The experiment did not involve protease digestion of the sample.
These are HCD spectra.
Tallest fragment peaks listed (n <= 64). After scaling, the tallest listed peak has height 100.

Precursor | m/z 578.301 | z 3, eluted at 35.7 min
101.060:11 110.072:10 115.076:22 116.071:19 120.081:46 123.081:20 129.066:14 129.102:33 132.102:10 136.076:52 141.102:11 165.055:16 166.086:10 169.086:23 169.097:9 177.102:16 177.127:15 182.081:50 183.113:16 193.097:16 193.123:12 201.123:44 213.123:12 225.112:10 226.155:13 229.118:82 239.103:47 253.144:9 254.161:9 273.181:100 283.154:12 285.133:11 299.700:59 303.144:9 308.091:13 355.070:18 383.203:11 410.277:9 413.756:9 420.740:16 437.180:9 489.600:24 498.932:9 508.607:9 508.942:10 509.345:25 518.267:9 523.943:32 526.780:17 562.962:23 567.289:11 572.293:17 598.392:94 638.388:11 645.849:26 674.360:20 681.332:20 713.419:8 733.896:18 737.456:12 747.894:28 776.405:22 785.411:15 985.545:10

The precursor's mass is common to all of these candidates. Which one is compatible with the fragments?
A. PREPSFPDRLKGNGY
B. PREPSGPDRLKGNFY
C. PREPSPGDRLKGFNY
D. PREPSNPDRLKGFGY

Option D: PREPSNPDRLKGFGY.

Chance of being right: 99%
Fragment annotation:
  136.076 immonium Y
  182.081 y1
  239.103 y2
  120.081 immonium F
  747.894 b13²⁺
  645.849 b11²⁺
  776.405 b14²⁺
  681.332 b6
  674.360 b12²⁺
  526.780 y9²⁺
  572.293 parent-H2O³⁺
  420.740 y7²⁺
  383.203 b3
  567.289 b5
  254.161 b2
  518.267 y9-NH3²⁺